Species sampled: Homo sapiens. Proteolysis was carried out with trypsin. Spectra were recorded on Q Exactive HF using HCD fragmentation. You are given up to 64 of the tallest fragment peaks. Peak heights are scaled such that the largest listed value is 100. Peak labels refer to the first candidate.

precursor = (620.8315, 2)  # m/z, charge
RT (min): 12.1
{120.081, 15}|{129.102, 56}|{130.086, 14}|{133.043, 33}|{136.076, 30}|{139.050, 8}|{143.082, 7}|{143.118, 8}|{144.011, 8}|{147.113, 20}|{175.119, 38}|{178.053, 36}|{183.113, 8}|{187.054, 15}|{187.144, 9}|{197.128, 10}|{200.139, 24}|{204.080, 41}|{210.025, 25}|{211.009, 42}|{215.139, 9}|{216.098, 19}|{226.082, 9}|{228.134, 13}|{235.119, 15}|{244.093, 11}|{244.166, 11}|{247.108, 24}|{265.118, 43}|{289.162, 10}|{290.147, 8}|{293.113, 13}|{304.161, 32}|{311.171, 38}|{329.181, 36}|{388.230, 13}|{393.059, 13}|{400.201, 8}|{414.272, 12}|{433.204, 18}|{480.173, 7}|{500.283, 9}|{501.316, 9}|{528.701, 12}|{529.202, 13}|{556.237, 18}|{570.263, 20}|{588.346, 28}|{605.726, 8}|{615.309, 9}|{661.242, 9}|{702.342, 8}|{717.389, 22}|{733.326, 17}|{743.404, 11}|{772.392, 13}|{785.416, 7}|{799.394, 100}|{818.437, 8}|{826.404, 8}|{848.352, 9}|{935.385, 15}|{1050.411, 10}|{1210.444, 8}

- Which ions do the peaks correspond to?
  y_1	147.113
y_2	244.166
y_4	500.283
y_5	615.309
y_6	702.342
y_7	799.394
y_7^2+	400.201
b_2	215.139
b_3	329.181
y_1-18	129.102
y_1-17	130.086
b_2-18	197.128
b_3-18	311.171
a_2	187.144
int PSDQQ	556.237

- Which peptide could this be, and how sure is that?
  LTNIPSDQQPK - 99%

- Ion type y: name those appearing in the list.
  y1, y2, y4, y5, y6 and y7.